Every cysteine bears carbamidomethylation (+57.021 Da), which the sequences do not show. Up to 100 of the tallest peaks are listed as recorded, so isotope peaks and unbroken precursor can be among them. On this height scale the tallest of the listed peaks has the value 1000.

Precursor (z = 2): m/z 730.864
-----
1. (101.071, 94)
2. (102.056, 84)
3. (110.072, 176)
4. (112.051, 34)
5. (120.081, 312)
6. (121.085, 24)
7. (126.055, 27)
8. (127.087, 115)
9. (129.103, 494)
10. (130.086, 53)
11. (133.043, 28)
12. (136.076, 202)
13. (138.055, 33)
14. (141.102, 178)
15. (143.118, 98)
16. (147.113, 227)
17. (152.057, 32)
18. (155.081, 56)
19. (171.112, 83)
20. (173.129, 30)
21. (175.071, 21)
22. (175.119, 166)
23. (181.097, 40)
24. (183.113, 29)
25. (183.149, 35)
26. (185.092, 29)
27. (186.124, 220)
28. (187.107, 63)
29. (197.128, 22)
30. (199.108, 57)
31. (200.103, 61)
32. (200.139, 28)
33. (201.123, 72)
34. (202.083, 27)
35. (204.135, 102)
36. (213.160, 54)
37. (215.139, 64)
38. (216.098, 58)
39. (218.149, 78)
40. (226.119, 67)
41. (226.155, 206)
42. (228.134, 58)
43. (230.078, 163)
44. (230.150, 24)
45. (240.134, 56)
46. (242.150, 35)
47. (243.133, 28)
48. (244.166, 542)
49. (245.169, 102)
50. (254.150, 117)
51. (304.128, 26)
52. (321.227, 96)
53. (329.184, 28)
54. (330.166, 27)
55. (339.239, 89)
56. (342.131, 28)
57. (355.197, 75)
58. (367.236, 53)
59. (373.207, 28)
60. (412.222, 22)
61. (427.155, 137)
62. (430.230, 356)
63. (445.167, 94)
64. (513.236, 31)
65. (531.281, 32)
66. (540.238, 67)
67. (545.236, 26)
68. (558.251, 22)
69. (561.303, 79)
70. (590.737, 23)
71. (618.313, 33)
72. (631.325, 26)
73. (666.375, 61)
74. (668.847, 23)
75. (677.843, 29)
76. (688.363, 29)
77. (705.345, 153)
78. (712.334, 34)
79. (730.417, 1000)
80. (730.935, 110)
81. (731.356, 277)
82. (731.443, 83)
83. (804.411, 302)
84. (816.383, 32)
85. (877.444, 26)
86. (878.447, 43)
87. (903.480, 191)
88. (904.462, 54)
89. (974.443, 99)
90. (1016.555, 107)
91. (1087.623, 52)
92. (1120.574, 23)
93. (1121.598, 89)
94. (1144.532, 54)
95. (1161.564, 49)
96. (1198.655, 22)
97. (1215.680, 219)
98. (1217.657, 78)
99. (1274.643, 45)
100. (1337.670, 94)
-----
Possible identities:
#1 NDNTLVVSSTPEGK, 99%
Modified residues: none; Elemental formula: C60H101N17O25; Monoisotopic mass: 1459.7155 Da; Explained intensity: 31%; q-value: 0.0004; From protein: E3 ubiquitin-protein ligase RNF213 (Rnf213, E9Q555); Precursor neutral mass: 1459.713 Da; Residues whose order the peaks leave open: N1-D2, N3-T4, P11-E12
Peak identities:
102.056	Imm-E
129.103	y1-H2O
130.086	y1-NH3
147.113	y1
186.124	y2-H2O
187.107	y2-NH3
202.083	a2
204.135	y2
230.078	b2
329.184	internal NTL
373.207	internal VVSS
412.222	y4-H2O
427.155	b4-H2O
430.230	y4
445.167	b4
531.281	y5
540.238	b5-H2O
558.251	b5
618.313	y6
705.345	y7
804.411	y8
903.480	y9
1016.555	y10

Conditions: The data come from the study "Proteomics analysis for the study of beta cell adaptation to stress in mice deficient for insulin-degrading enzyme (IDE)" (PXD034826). The sample material stems from Mus musculus. Conditions of this sample: strain: NOD; material: pancreatic islets. The enzyme used for digestion was trypsin. Mass spectrometer: timsTOF. Multiply charged fragments may be listed at their singly charged m/z, since the data were charge-deconvoluted.